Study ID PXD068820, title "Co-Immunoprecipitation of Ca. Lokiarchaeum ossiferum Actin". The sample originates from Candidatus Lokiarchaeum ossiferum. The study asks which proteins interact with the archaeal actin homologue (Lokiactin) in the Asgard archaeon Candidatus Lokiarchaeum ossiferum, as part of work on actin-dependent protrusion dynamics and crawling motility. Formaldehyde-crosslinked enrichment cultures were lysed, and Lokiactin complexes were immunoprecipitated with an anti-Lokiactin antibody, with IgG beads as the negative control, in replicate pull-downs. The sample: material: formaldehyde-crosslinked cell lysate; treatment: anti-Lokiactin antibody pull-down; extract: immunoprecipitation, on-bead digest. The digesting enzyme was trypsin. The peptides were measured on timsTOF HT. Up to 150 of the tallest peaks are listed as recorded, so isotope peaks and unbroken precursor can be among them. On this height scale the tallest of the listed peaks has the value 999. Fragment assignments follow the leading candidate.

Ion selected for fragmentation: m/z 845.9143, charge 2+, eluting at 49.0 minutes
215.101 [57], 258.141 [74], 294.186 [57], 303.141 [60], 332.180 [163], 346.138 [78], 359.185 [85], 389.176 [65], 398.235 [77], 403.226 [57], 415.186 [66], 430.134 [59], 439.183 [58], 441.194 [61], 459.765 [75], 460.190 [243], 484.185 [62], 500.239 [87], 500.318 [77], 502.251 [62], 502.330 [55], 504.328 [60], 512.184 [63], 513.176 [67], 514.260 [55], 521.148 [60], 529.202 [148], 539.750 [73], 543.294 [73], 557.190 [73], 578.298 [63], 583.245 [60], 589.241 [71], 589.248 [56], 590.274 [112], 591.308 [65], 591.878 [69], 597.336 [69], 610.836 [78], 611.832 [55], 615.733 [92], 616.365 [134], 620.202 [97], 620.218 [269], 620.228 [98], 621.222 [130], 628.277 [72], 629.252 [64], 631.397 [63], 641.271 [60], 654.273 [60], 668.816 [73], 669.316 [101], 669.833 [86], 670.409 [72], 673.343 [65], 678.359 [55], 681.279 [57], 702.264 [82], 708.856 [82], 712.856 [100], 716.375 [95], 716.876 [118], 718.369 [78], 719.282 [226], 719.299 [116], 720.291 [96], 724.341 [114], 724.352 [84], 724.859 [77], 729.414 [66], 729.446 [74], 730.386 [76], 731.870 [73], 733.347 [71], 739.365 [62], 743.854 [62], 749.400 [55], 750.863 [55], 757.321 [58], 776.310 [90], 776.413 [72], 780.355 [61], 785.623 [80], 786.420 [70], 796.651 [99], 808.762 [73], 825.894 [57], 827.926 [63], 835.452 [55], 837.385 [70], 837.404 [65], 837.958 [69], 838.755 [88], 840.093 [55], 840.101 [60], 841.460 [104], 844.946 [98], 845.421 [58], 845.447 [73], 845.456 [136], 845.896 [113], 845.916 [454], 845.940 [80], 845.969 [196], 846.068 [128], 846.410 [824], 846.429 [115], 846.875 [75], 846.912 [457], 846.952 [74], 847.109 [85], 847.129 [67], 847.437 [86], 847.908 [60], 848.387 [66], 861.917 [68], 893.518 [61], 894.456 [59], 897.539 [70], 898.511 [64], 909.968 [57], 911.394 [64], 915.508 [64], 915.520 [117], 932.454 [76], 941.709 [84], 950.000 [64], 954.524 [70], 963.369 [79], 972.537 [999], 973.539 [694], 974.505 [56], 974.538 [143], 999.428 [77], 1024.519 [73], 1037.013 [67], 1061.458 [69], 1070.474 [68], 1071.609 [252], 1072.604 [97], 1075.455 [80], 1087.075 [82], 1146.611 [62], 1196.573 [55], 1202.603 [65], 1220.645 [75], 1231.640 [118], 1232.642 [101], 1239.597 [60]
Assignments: 215.101 = b2, 258.141 = y2-H2O, 346.138 = b3, 460.190 = b4, 502.330 = y4, 521.148 = internal-DMNC[Carbamidomethyl], 616.365 = y5, 620.218 = b5, 621.222 = b5 M+1, 673.343 = y12++, 702.264 = b6-NH3, 719.282 = b6, 720.291 = b6 M+1, 729.446 = y6, 776.310 = b7, 837.404 = precursor-NH3++, 841.460 = y7-NH3, 845.916 = precursor++, 915.520 = y8, 954.524 = y9-H2O, 972.537 = y9, 973.539 = y9 M+1, 974.538 = y9 M+2, 1071.609 = y10, 1072.604 = y10 M+1, 1075.455 = b10, 1231.640 = y11, 1232.642 = y11 M+1
Suggested sequence: VDMNC[Carbamidomethyl]VGGEINLLEK
Probability correct: 99%
Modified residues: carbamidomethylation on C5
Molecular formula: C70H119N19O25S2
Monoisotopic mass: 1689.8066 Da
Intensity explained: 33%
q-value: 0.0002
Neutral mass: 1689.814 Da
Order not shown by the fragments: V1-D2, G8-E9, L12-K15